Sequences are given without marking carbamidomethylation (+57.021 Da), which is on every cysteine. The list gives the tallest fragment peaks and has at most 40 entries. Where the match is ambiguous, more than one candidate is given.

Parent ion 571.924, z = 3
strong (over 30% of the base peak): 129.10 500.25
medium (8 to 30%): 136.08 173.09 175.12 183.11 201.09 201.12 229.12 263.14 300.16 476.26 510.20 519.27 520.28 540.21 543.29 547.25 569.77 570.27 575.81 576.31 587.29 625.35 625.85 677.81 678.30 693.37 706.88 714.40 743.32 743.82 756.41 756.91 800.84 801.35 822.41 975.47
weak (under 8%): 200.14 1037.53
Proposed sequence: IDMSEYMEKHSTSR
ID confidence: 99%
Next best: -
PTMs: none | Formula: C70H112N20O26S2 | Theoretical neutral mass: 1712.7498 Da | Intensity explained: 25% | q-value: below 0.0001 | Order not shown by the fragments: S4-E5, M7-K9, H10-S13
Peaks accounted for:
- 175.12: y1
- 587.29: y5
- 975.47: y8
- 569.77: y9(2+)
- 677.81: y11(2+)
- 743.32: y12(2+)
- 800.84: y13(2+)
- 229.12: b2
- 201.12: a2
- 136.08: imm(Y)
- 678.30: y11(2+)+i
- 743.82: y12(2+)+i

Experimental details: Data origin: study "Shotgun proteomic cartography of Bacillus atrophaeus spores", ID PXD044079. This one is from Bacillus atrophaeus ATCC 9372. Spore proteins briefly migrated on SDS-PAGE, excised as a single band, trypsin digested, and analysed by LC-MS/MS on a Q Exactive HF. Conditions of this sample: strain: ATCC 9372; material: spores; extract: SDS-PAGE single band, trypsin digest. Peptides were produced with trypsin as the protease. What were the spectra measured on? Q Exactive HF.